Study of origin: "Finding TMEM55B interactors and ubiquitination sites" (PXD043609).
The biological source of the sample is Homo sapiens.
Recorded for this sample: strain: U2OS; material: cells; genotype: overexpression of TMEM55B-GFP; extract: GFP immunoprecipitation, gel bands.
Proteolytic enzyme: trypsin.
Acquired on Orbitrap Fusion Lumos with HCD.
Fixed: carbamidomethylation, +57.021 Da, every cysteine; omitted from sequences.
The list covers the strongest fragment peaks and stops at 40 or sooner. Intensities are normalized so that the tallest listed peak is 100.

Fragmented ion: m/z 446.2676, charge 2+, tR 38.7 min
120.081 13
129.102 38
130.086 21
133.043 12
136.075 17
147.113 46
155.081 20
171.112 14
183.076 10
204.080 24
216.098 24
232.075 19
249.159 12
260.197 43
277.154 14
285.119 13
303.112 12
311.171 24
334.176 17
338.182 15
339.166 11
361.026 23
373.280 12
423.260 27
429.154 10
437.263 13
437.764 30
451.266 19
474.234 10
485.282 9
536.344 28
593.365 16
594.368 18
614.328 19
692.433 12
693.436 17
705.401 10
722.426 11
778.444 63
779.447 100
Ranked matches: {"IGQGYLIK": "99%"}
Mods: none; Molecular formula: C42H70N10O11; Precursor error: -2.1 ppm; Intensity explained: 46%; Bonds covered: 7 of 7; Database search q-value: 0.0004; Stretches of unproven order: none
Explained peaks:
129.10  y1-18
130.09  y1-17
136.08  Imm-Y
147.11  y1
171.11  b2
249.16  internal YL-28
260.20  y2
277.15  internal YL
334.18  internal GYL
338.18  b4-18
339.17  b4-17
373.28  y3
437.26  parent-18^2
536.34  y4
593.37  y5
614.33  b6-18
778.44  y7